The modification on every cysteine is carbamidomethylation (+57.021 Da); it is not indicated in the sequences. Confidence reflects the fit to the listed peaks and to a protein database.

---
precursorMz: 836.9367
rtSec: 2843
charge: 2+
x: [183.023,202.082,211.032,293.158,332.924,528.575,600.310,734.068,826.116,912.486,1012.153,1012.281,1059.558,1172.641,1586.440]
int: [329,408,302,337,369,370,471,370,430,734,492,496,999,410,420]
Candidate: SNVEALFAQIAGEPAR
Probability correct: 0.90
Not ruled out: none close
Modifications: none
Precursor error: +0.5 ppm
From protein: Uncharacterized protein (CTHT_0022800, G0S4H1)
Location: 365-380
Protein's organism: Chaetomium thermophilum
Residues the ladder does not order: S1-N2, V3-A5, A8-I10, A11-R16
Explained peaks:
- 202.082: b2
- 600.310: y6
- 912.486: y9
- 1059.558: y10
- 1172.641: y11

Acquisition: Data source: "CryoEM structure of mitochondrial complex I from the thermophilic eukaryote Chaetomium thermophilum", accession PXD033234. The origin of the sample is Thermochaetoides thermophila. Conditions of this sample: material: purified mitochondrial complex I. Digestion enzyme: trypsin. Instrument and fragmentation method: Orbitrap Fusion Lumos, HCD.